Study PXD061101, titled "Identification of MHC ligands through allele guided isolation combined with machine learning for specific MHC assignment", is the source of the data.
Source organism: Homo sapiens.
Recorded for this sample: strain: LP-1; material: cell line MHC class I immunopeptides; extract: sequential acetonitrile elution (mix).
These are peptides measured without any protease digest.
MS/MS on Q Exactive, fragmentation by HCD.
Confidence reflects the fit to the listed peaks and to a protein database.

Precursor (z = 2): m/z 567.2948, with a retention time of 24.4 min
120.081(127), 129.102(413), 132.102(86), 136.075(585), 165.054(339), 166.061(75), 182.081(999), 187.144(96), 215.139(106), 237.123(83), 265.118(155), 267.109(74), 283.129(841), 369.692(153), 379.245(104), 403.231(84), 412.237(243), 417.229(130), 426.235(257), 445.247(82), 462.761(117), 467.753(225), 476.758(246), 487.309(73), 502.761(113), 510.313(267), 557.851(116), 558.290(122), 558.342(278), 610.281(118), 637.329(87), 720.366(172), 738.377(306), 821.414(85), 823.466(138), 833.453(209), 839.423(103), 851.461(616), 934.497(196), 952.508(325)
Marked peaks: 182.081: y1 | 283.129: y2 | 379.245: b3 | 637.329: b5 | 738.377: b6 | 369.692: b6++ | 851.461: b7 | 426.235: b7++ | 952.508: b8 | 476.758: b8++ | 265.118: y2-H2O | 720.366: b6-H2O | 833.453: b7-H2O | 417.229: b7-H2O++ | 934.497: b8-H2O | 467.753: b8-H2O++ | 823.466: a7 | 558.290: prec-H2O++ | 187.144: int(TL-CO) | 215.139: int(TL) | 267.109: int(HE) | 136.075: immonium Y
Top candidate: KLHEETLTY
Match probability: 99%
Mods: none
Chemical formula: C51H80N12O17
Explained intensity: 69%
Cleavages seen: 5 of 8
From protein: Transcription factor CP2-like protein 1 (TFCP2L1, Q9NZI6)
Position in protein: 60-68
Species: Homo sapiens
Measured neutral mass: 1132.575 Da